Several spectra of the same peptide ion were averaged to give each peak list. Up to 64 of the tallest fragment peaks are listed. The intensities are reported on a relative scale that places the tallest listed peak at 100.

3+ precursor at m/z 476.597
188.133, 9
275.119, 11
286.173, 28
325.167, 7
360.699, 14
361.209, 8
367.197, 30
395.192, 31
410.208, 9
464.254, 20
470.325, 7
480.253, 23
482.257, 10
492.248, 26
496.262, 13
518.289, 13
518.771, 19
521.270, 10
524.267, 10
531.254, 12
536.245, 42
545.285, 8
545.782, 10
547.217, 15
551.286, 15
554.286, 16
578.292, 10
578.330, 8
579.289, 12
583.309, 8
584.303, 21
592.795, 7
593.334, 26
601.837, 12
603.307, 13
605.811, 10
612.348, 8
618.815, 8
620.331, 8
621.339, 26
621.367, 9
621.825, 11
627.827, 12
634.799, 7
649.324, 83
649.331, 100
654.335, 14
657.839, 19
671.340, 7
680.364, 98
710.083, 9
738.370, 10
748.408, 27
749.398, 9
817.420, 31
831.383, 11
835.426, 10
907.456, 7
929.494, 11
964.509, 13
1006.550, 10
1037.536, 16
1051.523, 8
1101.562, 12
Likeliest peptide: INVHGGAVSLGHPLG, 0.99
Modifications: none | Calculated monoisotopic mass: 1426.7681 Da | Share of listed intensity explained: 53%
Ions assigned: 286.17 y3 | 480.25 y5 | 593.33 y6 | 680.36 y7 | 964.51 y11 | 1101.56 y12 | 551.29 y12++ | 657.84 y14++ | 464.25 b4 | 521.27 b5 | 578.29 b6 | 649.33 b7 | 325.17 b7++ | 748.41 b8 | 835.43 b9 | 620.33 b13++ | 649.32 y14-NH3++ | 817.42 b9-H2O | 621.34 a7 | 395.19 SLGH internal

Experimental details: Taxonomy: Zea mays. Tandem mass spectra were obtained by CID.